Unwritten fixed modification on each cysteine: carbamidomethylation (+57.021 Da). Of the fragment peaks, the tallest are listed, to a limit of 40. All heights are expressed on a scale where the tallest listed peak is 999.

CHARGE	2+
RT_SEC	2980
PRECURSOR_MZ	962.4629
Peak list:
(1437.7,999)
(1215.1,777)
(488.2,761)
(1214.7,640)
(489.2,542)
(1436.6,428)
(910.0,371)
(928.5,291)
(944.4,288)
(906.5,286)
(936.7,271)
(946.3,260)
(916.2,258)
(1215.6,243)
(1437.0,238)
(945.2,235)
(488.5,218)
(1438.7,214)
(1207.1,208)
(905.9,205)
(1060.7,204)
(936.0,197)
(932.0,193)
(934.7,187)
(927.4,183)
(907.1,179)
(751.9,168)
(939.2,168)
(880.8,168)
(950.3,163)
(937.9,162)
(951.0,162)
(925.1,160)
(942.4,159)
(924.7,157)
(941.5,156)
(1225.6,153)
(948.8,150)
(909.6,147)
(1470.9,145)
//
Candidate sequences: {"VNLGSEVYM[+15.9949]QAEVPDTR": "possible, 60%"}
Precursor neutral mass: 1922.911 Da
Assignments:
- y4, 488.2
- y10, 1225.6
- b13, 1436.6

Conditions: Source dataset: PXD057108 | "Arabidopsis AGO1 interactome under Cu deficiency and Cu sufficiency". The sample was sourced from Arabidopsis thaliana. Sample details: strain: Col-0; material: seedlings; time: 12 days growth; extract: Strep-Tactin affinity purification of TST-AGO1 complexes. Proteins were digested with trypsin. MS2 spectra: CID, acquired on Orbitrap Fusion. MS2 resolution: low (0.5 m/z tolerance).